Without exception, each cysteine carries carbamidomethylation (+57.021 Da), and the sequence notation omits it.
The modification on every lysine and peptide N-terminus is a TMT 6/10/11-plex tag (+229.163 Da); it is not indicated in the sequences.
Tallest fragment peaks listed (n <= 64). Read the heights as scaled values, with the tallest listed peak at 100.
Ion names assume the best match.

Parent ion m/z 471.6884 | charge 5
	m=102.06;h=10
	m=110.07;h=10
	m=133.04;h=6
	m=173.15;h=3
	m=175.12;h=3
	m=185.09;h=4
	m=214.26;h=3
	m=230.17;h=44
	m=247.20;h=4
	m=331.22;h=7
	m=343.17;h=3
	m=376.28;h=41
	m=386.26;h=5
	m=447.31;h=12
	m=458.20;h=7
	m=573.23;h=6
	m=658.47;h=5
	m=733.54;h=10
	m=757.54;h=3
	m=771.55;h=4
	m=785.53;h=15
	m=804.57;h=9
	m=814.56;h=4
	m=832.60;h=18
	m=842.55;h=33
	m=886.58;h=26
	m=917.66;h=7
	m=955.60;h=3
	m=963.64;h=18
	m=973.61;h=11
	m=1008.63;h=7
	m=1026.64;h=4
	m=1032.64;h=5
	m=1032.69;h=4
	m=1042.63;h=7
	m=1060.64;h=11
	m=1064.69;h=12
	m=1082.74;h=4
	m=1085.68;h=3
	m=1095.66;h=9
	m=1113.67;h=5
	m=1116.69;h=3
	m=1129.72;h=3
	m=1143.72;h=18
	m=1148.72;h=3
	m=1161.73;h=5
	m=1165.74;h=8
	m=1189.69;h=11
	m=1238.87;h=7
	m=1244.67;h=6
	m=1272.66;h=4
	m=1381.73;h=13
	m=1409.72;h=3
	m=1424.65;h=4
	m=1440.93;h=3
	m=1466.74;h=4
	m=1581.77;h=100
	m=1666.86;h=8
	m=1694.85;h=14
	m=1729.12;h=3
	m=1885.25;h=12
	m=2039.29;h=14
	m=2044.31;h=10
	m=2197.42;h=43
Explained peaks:
102.06  imm. E
230.17  cleaved tag
376.28  y1
658.47  b2
733.54  y2
771.55  b3
832.60  y3
886.58  b4
955.60  b5-H2O
963.64  y4
973.61  b5
1032.64  a6
1042.63  b6-H2O
1060.64  b6
1064.69  y5
1148.72  y6-NH3
1165.74  y6
1189.69  b7
Sequence: AKLDSSETTMVKK
Confidence in the match: high
Other possibilities: -
Modified residues: only the fixed ones
Formula: C92[13C]16H188N20[15N]4O30S
Calculated mass: 2353.4062 Da
Mass error: -0.3 ppm
Explained intensity: 35%
Species: Homo sapiens

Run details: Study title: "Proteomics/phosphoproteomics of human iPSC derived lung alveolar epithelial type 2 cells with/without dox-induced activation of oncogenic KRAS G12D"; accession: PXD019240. Species of origin: Homo sapiens. Conditions of this sample: strain: iPSC line with NKX2-1 GFP and SFTPC tdTomato reporters; material: iPSC-derived alveolar epithelial type 2 cells; genotype: doxycycline-inducible KRAS G12D in AAVS1; extract: whole proteome; tmt mix: doxycycline vs vehicle. Enzyme: trypsin. What were the spectra measured on? Q Exactive HF-X. Fragments with a clear isotope pattern were recalculated as singly charged ions.